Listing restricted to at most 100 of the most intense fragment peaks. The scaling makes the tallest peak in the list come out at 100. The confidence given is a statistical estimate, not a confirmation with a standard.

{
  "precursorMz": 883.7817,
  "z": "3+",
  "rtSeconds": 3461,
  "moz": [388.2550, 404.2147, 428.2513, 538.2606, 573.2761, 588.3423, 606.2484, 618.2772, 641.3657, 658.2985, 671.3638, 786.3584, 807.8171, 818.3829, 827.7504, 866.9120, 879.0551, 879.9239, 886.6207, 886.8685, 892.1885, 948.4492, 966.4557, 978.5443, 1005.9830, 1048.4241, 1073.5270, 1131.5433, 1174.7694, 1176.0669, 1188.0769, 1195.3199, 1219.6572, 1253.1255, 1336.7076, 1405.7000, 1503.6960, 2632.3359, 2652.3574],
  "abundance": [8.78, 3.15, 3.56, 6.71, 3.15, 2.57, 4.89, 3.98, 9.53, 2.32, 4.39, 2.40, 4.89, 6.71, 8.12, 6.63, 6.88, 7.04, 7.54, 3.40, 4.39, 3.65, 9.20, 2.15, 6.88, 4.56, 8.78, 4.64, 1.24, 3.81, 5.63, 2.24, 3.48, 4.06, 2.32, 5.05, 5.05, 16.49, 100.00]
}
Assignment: LGKENVLYTAGADLEKEDDAEIQK, probability 90%
PTMs: none; Formula: C114H185N29O43; Precursor mass error: +1.9 ppm; Protein match: beta-glucosidase (SAMN05444388_101370, A0A1M5GE14); Protein's organism: Flavobacterium johnsoniae; Observed mass: 2648.323 Da; Residues the ladder does not order: L1-K3, N5-V6, T9-G11, A12-E15, K16-E17, A20-E21, Q23-K24
Identified fragments: {"641.3657": "b6+", "388.2550": "y3+", "538.2606": "y9++", "818.3829": "y7+", "866.9120": "y16++", "1188.0769": "b22++", "1503.6960": "y13+", "1131.5433": "b21++", "1176.0669": "y21++", "948.4492": "y17++", "428.2513": "b4+", "588.3423": "y5+"}

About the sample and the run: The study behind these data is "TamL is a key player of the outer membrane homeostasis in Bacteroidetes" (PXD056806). The biological source of the sample is Flavobacterium johnsoniae. The sample: medium: CYE medium. Proteins were digested with trypsin. Instrument for these spectra: timsTOF Pro.